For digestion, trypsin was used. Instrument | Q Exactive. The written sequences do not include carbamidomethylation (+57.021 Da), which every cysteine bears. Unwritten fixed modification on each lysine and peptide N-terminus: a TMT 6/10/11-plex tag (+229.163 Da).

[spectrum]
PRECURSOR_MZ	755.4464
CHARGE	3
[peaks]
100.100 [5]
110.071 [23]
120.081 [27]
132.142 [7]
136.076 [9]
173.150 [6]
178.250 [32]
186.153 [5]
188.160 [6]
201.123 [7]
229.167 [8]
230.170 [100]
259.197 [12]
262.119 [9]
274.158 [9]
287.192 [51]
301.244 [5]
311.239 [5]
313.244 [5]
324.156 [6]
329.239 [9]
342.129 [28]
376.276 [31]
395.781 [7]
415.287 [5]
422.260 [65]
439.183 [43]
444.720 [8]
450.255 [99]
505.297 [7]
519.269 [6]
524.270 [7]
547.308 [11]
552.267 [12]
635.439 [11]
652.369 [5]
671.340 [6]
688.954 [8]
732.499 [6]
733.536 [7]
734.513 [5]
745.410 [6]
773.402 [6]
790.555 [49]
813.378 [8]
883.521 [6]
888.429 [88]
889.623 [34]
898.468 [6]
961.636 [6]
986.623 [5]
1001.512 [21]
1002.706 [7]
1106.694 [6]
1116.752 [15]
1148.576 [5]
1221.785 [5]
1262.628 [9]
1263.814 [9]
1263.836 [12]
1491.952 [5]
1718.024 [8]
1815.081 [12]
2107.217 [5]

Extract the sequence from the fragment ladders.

The precursor appears at m/z 755.4464 with charge 3+; its neutral mass is 2263.317 Da.

y ions read from the C-terminal end; the starting point is water plus a proton (19.018):
y1 376.276: +357.258 = K(+229.16)
y2 733.536: +357.260 = K(+229.16)
y3 790.555: +57.019 = G
y4 889.623: +99.068 = V
y5 1002.706: +113.083 = L/I
y6 1116.752: +114.046 = N
y7 1263.814: +147.062 = F
y 1718.024: +454.210 = an unread stretch
y 1815.081: +97.057 = P
Subtract the last y ion from the whole peptide (MH+): 449.24 = a mass that would fit G + Y, after taking off the terminal +229.16

b-ion series, N-terminus onward, starting at 1.007 (a proton):
b1 287.192: +286.185 = G with the terminal +229.16
b2 450.255: +163.063 = Y
b3 547.308: +97.053 = P
b5 773.402: +226.094 = a mass that would fit E + P
b6 888.429: +115.027 = D
b7 1001.512: +113.083 = L/I
b8 1148.576: +147.064 = F
b9 1262.628: +114.052 = N

Reading, N- to C-terminus: GYP{226.094}DLFNLVGKK (unresolved stretches are given as masses). Any L could be I.

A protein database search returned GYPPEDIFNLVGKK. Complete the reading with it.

The gap of 226.094 is PE, calculated 226.095.
The peptide's calculated mass is 2263.318 Da.

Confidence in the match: 99%
Assigned peaks: [(230.170, "tag ion"), (450.255, "b2"), (888.429, "b6"), (422.260, "a2"), (287.192, "b1"), (790.555, "y3"), (439.183, "int(PPED)"), (889.623, "y4"), (376.276, "y1"), (342.129, "int(PED)"), (120.081, "immonium F"), (1001.512, "b7"), (1116.752, "y6"), (1815.081, "y12"), (259.197, "a1"), (552.267, "int(PPEDI)"), (547.308, "b3"), (262.119, "int(FN)"), (1263.814, "y7"), (1262.628, "b9"), (136.076, "immonium Y"), (1718.024, "y11"), (688.954, "y8^2"), (395.781, "y3^2"), (733.536, "y2"), (1002.706, "y5"), (324.156, "int(PPE)"), (773.402, "b5"), (745.410, "a5"), (415.287, "int(GK)"), (1148.576, "b8")]